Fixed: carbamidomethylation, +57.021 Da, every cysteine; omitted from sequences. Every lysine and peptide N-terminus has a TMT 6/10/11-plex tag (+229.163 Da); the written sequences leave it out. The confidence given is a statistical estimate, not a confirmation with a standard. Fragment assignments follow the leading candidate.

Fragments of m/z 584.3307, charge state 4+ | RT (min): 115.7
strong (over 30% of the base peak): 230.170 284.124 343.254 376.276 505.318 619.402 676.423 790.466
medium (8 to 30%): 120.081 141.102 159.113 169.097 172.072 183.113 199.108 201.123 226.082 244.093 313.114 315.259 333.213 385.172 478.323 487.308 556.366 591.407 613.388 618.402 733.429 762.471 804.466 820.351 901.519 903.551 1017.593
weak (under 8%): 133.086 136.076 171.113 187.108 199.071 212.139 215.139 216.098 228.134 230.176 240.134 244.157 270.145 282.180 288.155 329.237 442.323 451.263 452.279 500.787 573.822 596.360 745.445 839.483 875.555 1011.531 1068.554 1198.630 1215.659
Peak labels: 376.276 y1 | 505.318 y2 | 618.402 y3 | 733.429 y4 | 804.466 y5 | 901.519 y6 | 451.263 y6 2+ | 343.254 b1 | 619.402 b3 | 676.423 b4 | 790.466 b5 | 903.551 b6 | 1017.593 b7 | 487.308 y2-H2O | 244.157 y2-H2O 2+ | 1215.659 b9-H2O | 315.259 a1 | 478.323 a2 | 591.407 a3 | 762.471 a5 | 875.555 a6 | 141.102 int(PA-CO) | 159.113 int(SV-CO) | 169.097 int(PA) | 171.113 int(IG) | 172.072 int(GN) | 183.113 int(VT-H2O) | 187.108 int(SV) | 199.108 int(TP) | 201.123 int(VT) | 216.098 int(NE-CO) | 226.082 int(NE-H2O) | 228.134 int(NL) | 244.093 int(NE) | 270.145 int(TPA) | 284.124 int(PAD) | 288.155 int(SVT) | 385.172 int(TPAD) | 136.076 imm(Y) | 230.170 intact tag
Sequence: LYIGNLNESVTPADLEK
How sure: confident
Other contenders: none
PTMs: only the fixed ones; Molecular formula: C99[13C]8H174N22[15N]2O33; Calculated mass: 2333.2884 Da; Precursor mass error: +2.3 ppm; Bonds covered: 12 of 16; From protein: Insulin-like growth factor 2 mRNA-binding protein 1 (IGF2BP1, Q9NZI8)

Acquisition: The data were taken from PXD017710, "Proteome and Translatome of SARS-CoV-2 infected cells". The sample originates from Homo sapiens. Recorded for this sample: run type: fraction series; material: cells; fraction: 4. Protein cleavage by trypsin. Data were collected with HCD fragmentation on Q Exactive HF.